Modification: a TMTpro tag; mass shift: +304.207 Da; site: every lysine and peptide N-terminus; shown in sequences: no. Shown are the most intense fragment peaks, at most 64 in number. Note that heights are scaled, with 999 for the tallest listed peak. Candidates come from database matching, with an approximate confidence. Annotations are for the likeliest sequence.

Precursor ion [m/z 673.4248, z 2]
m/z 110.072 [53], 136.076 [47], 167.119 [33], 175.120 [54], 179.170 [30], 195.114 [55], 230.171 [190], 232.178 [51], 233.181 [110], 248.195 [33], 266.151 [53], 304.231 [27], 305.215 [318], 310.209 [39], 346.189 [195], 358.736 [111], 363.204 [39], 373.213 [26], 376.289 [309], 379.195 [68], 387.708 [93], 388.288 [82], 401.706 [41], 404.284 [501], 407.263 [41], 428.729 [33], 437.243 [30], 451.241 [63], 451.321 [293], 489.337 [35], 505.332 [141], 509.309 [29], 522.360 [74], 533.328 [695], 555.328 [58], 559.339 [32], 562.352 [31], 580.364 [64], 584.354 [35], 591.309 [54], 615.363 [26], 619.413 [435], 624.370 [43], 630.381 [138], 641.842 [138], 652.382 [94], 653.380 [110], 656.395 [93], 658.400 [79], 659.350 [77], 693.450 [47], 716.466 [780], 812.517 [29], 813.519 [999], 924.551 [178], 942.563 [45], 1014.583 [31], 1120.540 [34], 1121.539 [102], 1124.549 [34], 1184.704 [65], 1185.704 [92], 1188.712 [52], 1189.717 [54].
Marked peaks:
451.321 → y1
522.360 → y2
619.413 → y3
716.466 → y4
358.736 → y4++
813.519 → y5
407.263 → y5++
942.563 → y6
404.284 → b1
533.328 → b2
630.381 → b3
924.551 → y6-H2O
376.289 → a1
505.332 → a2
167.119 → PP-CO internal
195.114 → PP internal
266.151 → PPA internal
363.204 → PPPA internal
305.215 → tag ion
Possible peptides:
  VEPPPAK, 99%
Modifications: only the fixed ones
Elemental formula: C50[13C]14H106N10[15N]4O16
Calculated monoisotopic mass: 1344.8262 Da
Intensity explained: 65%
Backbone bonds with an ion: 6 of 6
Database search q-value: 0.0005
Precursor neutral mass: 1344.835 Da

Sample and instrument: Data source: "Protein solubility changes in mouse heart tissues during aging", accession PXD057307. Organism of origin: Mus musculus. The sample: material: heart tissue; fraction: 31. The proteins underwent trypsin digestion. Tandem mass spectra were obtained on Q Exactive HF by means of HCD fragmentation.